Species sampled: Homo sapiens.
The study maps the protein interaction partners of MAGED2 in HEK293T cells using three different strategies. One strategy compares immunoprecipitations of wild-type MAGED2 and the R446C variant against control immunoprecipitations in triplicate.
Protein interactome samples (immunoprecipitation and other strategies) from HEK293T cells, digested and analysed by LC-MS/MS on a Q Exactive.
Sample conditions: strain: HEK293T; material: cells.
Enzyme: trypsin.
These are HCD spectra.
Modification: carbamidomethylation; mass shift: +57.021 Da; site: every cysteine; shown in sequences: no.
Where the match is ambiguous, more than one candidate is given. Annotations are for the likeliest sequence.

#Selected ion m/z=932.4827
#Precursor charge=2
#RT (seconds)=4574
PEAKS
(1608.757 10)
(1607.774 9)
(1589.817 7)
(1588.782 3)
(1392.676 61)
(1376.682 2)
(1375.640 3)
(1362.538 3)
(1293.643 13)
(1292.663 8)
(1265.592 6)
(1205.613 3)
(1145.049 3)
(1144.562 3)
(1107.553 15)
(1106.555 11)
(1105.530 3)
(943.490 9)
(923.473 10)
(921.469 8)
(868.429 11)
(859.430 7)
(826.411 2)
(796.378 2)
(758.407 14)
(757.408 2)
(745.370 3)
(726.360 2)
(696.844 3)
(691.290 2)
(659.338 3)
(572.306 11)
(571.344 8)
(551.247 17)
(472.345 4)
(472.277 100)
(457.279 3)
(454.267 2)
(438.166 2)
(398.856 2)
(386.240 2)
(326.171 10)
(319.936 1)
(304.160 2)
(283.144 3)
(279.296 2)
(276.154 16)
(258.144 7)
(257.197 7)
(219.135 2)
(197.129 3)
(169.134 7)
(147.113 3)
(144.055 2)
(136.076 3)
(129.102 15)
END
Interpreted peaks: y1-H2O (129.102) | imm Y (136.076) | y1 (147.113) | internal VP-CO (169.134) | internal VP (197.129) | b2 (257.197) | y2-H2O (258.144) | y2 (276.154) | internal PVE (326.171) | b3 (386.240) | y4-H2O (454.267) | b4 (457.279) | y4 (472.277) | y5 (571.344) | b5 (572.306) | b6 (659.338) | b12++ (696.844) | b13++ (745.370) | b7 (758.407) | b15++ (859.430) | y15++ (868.429) | b8 (921.469) | precursor-H2O++ (923.473) | y8 (943.490) | y9 (1106.555) | y9 iso1 (1107.553) | y10 (1205.613) | y11 (1292.663) | b12-NH3 (1375.640) | b12 (1392.676) | b14 (1588.782) | y14 (1607.774)
Leading candidate: KKEADSVYGEWVPVEK
Probability correct: 99%
Other candidates: none close
Modified residues: none; Formula: C85H130N20O27; Monoisotopic mass: 1862.9414 Da; Mass error: +5.0 ppm; Precursor neutral mass: 1862.951 Da